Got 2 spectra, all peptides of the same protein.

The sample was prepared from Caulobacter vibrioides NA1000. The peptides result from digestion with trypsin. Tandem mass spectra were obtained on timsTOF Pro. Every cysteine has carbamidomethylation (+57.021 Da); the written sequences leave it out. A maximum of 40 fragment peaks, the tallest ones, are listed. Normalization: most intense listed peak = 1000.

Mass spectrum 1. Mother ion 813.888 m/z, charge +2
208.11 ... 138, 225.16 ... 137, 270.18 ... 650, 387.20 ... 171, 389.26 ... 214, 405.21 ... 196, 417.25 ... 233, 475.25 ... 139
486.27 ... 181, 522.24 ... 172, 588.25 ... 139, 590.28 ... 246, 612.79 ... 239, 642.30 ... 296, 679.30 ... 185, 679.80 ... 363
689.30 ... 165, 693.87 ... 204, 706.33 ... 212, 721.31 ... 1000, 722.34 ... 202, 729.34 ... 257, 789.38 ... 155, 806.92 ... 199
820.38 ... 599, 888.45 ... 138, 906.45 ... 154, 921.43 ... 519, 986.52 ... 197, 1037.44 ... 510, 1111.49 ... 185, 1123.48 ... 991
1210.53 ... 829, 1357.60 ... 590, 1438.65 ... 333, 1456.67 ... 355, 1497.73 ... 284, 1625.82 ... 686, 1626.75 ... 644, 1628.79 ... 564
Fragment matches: y5 = 475.25; y6 = 590.28; y7 = 721.31; y8 = 820.38; y9 = 921.43; y11 = 1123.48; y12 = 1210.53; y13 = 1357.60; y13²⁺ = 679.30; y14 = 1456.67; b3 = 270.18; b4 = 417.25; b7 = 706.33; b9 = 906.45; y14-H2O = 1438.65; b5-H2O = 486.27; b8-H2O = 789.38; b9-H2O = 888.45; precursor = 1626.75; internal AVFS = 405.21
Candidate: VAVFSSDTVMDAEGAK
Estimated confidence: 0.99

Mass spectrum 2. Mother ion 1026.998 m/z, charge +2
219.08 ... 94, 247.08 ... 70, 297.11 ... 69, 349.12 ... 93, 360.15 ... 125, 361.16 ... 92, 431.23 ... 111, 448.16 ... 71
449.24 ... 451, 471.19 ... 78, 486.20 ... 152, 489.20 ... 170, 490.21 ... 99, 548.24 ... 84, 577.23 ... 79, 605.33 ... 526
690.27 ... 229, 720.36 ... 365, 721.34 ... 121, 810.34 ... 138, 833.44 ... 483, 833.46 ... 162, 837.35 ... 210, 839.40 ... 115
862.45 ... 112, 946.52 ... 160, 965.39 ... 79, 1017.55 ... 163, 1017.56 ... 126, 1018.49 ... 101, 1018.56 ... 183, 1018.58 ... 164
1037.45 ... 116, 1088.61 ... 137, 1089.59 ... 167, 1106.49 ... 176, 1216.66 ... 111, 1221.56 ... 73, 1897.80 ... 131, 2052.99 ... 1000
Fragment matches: y5 = 449.24; y7 = 605.33; y8 = 720.36; y9 = 833.44; y10 = 946.52; y11 = 1017.56; y12 = 1088.61; y13 = 1216.66; b2 = 247.08; b3 = 360.15; b4 = 489.20; b7 = 690.27; b8 = 837.35; b9 = 965.39; y5-H2O = 431.23; b4-H2O = 471.19; a2 = 219.08; precursor-NH3²⁺ = 1018.49; precursor = 2052.99
Candidate: DMLESGGFQAALLDGVTGSGK
Estimated confidence: 0.99

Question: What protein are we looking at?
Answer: Replication restart protein PriA (priA, A0A0H3C3D4).

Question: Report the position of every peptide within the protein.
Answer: DMLESGGFQAALLDGVTGSGK (199-219), VAVFSSDTVMDAEGAK (500-515).

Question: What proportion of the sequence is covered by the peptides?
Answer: 37 out of 719 residues (5%).